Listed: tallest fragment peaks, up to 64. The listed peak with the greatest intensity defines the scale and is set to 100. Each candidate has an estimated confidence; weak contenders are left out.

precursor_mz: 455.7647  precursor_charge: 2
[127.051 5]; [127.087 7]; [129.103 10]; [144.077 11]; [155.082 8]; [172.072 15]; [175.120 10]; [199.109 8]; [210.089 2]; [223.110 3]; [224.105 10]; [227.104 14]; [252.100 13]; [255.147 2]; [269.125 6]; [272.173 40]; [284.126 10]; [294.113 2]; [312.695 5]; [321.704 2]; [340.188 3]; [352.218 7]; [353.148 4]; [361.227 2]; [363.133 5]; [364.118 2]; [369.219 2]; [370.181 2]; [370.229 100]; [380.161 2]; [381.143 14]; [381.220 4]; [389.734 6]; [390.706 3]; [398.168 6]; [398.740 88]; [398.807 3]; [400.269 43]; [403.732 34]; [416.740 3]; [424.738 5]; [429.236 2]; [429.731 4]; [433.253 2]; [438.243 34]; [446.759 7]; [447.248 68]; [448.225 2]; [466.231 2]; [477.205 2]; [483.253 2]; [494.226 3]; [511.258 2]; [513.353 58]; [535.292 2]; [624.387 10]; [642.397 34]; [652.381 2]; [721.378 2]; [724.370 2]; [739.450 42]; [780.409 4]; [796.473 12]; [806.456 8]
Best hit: NGPEIKPR
Est. probability: 0.99
Modified residues: none; Source protein: Rqc2 homolog RqcH (rqcH, A0A8S0W9S4); Observed mass: 909.515 Da; Residues whose order the peaks leave open: none
Ions assigned:
- y1, 175.120
- y2, 272.173
- y3, 400.269
- y4, 513.353
- y5, 642.397
- y5^2, 321.704
- y6, 739.450
- y6^2, 370.229
- y7, 796.473
- y7^2, 398.740
- b2, 172.072
- b3, 269.125
- b4, 398.168
- b5, 511.258
- y2-NH3, 255.147
- y5-H2O, 624.387
- y5-H2O^2, 312.695
- y6-H2O^2, 361.227
- y7-H2O^2, 389.734
- b3-NH3, 252.100
- b4-H2O, 380.161
- b4-NH3, 381.143
- b5-NH3, 494.226
- a2, 144.077
- precursor-H2O^2, 446.759
- precursor-NH3^2, 447.248
- int. GP-CO, 127.087
- int. GP, 155.082
- int. PE-CO, 199.109
- int. PE, 227.104
- int. GPE, 284.126
- int. PEI, 340.188

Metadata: The analysed material came from Acididesulfobacillus acetoxydans. The sample: strain: DSM 29876; material: cells; medium: anoxic basal medium with glycerol and yeast extract; time: mid-exponential phase; treatment: nitrate as electron acceptor (20 mM nitrate). The protease used was trypsin. Precursors were fragmented using HCD; instrument: Orbitrap Exploris 480.